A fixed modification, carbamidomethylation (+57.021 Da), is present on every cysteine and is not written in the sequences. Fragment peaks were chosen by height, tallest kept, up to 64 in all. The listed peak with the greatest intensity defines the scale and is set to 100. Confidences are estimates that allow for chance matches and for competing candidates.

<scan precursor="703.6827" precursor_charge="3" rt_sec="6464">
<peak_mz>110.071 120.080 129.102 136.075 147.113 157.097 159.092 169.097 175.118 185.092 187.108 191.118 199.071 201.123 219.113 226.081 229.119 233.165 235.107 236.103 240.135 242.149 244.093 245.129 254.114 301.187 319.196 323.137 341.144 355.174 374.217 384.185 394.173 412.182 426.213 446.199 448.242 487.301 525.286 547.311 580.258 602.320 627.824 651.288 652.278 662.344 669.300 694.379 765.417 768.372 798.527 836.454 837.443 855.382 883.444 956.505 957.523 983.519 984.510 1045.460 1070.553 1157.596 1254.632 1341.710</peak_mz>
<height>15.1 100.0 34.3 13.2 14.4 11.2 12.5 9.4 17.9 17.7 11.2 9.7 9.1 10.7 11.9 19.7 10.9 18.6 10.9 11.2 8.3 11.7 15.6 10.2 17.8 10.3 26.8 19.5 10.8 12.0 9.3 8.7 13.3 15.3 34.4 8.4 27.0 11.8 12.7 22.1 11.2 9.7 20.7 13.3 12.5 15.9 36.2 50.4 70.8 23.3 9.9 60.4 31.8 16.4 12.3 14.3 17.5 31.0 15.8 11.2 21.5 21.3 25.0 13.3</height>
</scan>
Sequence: ENPAWAVSPSSFAAFVETAK
Confidence in the match: 99%
Could also be: none close
Chemical formula: C97H141N23O30; Monoisotopic mass: 2108.0215 Da; Share of listed intensity explained: 73%; Bond coverage: 16 of 19; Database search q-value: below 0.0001; Protein match: AP2 domain transcription factor AP2XII-4 (AP2XII4, A0A125YU40); Protein positions: 672-691; Order not fixed by the main ion series: E1-N2, W5-A6, T18-A19
What each peak is: 147.113 -> y1 | 319.196 -> y3 | 448.242 -> y4 | 547.311 -> y5 | 694.379 -> y6 | 765.417 -> y7 | 836.454 -> y8 | 983.519 -> y9 | 1070.553 -> y10 | 1157.596 -> y11 | 1254.632 -> y12 | 627.824 -> y12 2+ | 244.093 -> b2 | 341.144 -> b3 | 412.182 -> b4 | 669.300 -> b6 | 768.372 -> b7 | 129.102 -> y1-H2O | 201.123 -> y2-NH3 | 301.187 -> y3-H2O | 226.081 -> b2-H2O | 323.137 -> b3-H2O | 394.173 -> b4-H2O | 580.258 -> b5-H2O | 651.288 -> b6-H2O | 652.278 -> b6-NH3 | 384.185 -> a4 | 157.097 -> int SP-CO | 169.097 -> int PA | 185.092 -> int SP | 187.108 -> int VS | 191.118 -> int FA-CO | 219.113 -> int FA | 229.119 -> int VE | 235.107 -> int SF | 355.174 -> int PAW | 426.213 -> int PAWA | 525.286 -> int PAWAV | 120.080 -> imm F | 159.092 -> imm W

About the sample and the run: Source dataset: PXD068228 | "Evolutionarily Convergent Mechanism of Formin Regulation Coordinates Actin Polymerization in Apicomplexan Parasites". The sample analysed here came from Toxoplasma gondii ME49. Sample conditions: strain: ME49; extract: in-gel tryptic digest. The proteins underwent trypsin digestion. Data were collected on Orbitrap Eclipse.